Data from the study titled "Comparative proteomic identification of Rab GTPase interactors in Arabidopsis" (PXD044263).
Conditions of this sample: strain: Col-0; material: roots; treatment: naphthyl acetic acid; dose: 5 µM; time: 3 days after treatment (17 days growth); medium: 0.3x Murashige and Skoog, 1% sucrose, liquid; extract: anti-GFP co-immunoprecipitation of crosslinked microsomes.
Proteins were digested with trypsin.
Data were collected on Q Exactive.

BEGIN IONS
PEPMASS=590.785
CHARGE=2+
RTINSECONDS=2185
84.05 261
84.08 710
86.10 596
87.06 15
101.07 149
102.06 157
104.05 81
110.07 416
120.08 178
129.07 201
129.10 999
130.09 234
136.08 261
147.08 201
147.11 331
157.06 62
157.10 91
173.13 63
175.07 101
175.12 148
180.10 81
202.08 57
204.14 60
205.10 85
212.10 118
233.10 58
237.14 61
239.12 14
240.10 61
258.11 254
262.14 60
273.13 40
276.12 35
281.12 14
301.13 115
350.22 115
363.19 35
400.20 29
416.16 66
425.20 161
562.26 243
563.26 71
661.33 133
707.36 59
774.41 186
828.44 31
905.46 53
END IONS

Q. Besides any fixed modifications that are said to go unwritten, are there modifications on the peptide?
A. The answer is no.

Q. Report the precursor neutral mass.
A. Neutral mass: 1179.555 Da; formula: (m/z − 1.00728) × 2.

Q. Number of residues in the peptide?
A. Residue count: 10.

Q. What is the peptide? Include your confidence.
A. SSTMLVHYDK, probability 0.99

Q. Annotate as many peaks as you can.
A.
* 147.11 = y1 +K
* 262.14 = y2 +D
* 425.20 = y3 +Y
* 562.26 = y4 +H
* 661.33 = y5 +V
* 774.41 = y6 +L
* 905.46 = y7 +M
* 175.07 = b2 +SS
* 276.12 = b3 +T
* 129.10 = y1-H2O
* 130.09 = y1-NH3
* 157.06 = b2-H2O
* 258.11 = b3-H2O
* 147.08 = a2
* 205.10 = int. TM-CO
* 233.10 = int. TM
* 237.14 = int. VH
* 273.13 = int. HY-CO
* 301.13 = int. HY
* 350.22 = int. LVH
* 400.20 = int. VHY
* 416.16 = int. HYD
* 84.08 = immonium K-NH3
* 86.10 = immonium L/I
* 104.05 = immonium M
* 110.07 = immonium H
* 136.08 = immonium Y

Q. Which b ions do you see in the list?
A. b2 and b3.